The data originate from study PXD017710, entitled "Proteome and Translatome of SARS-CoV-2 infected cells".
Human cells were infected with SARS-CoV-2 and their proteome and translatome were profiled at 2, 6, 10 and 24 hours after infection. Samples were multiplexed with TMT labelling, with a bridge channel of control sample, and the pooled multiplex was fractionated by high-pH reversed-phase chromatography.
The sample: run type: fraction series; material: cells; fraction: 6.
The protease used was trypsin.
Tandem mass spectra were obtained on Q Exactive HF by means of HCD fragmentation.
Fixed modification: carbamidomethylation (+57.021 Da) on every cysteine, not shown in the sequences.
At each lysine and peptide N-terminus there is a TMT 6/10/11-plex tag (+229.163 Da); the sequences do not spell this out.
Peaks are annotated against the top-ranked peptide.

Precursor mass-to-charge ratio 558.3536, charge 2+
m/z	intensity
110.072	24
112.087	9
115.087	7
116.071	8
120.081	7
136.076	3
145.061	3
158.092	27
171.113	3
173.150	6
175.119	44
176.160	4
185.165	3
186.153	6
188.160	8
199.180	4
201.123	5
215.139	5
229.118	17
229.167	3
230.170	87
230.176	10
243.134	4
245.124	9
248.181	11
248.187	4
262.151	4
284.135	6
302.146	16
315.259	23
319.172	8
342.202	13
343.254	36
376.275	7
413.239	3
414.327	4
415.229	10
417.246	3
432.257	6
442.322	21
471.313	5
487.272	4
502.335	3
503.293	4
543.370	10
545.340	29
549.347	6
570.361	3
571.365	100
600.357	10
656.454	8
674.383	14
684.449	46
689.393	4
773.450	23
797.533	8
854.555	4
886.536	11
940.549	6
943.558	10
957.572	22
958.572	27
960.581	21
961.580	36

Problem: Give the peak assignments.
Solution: 175.119 (y1 +R), 262.151 (y2 +S), 319.172 (y3 +G), 432.257 (y4 +I), 545.340 (y5 +I), 674.383 (y6 +E), 773.450 (y7 +V), 343.254 (b1 +L), 442.322 (b2 +V), 571.365 (b3 +E), 684.449 (b4 +I), 797.533 (b5 +I), 854.555 (b6 +G), 158.092 (y1-NH3), 245.124 (y2-NH3), 302.146 (y3-NH3), 415.229 (y4-NH3), 315.259 (a1), 414.327 (a2), 543.370 (a3), 656.454 (a4), 549.347 (precursor-H2O²⁺), 145.061 (int GS), 171.113 (int IG), 201.123 (int VE-CO), 215.139 (int EI-CO), 229.118 (int VE), 243.134 (int EI), 342.202 (int VEI), 413.239 (int EIIG), 112.087 (R-NH3 immonium), 230.170 (intact tag)

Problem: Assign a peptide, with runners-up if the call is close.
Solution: LVEIIGSR
Confidence: 0.99

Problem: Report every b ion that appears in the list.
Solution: b1, b2, b3, b4, b5 and b6.

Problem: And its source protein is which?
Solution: Ethylmalonyl-CoA decarboxylase (ECHDC1, Q9NTX5), residues 199 to 206.